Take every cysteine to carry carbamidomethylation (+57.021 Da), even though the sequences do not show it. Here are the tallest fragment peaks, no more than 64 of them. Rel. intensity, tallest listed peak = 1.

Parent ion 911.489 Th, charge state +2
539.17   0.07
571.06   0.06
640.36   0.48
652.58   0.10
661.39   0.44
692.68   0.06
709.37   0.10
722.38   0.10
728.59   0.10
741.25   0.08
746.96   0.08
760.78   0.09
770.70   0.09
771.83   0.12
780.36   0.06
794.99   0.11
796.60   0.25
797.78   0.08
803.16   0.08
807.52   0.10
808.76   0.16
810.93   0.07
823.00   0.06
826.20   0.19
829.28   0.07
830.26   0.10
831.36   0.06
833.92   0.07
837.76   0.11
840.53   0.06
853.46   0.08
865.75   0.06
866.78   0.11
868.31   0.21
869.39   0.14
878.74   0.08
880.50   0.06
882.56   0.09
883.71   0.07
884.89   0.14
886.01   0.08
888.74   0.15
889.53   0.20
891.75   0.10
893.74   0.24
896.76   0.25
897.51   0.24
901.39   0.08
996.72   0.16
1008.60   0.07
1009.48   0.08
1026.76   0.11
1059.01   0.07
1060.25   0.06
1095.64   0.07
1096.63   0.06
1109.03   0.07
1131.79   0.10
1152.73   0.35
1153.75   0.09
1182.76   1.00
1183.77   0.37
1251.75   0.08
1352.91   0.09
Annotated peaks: 1182.76 -> b12; 640.36 -> y5; 1183.77 -> b12 isotope; 1152.73 -> y10; 796.60 -> y6; 897.51 -> y7; 996.72 -> y8; 1026.76 -> b11; 709.37 -> b8-H2O; 652.58 -> b7-H2O; 1153.75 -> y10 isotope; 1352.91 -> y12; 797.78 -> y6 isotope; 1008.60 -> b11-H2O; 1095.64 -> y9; 880.50 -> y7-NH3; 1096.63 -> y9 isotope
Likeliest peptide: DLGALTVGVVTRPFTFE (very strong)
Mods: none; Molecular formula: C84H132N20O25; Calculated monoisotopic mass: 1820.9672 Da; Explained intensity: 42%; Backbone bonds with an ion: 7 of 16; Measured neutral mass: 1820.963 Da; Specificity: one end was not made by the enzyme; Order not shown by the fragments: D1-L5, T6-V7, P13-E17

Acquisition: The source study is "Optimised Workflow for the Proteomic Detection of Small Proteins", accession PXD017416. The sample was taken from Bacillus subtilis subsp. subtilis str. 168. The sample: strain: 168 trp+; material: cells (intracellular proteins); extract: Lys-C digest; method: LTQ Orbitrap Elite, CID. MS/MS fragmentation: CID. Fragment masses are of low resolution, good to about 0.5 m/z.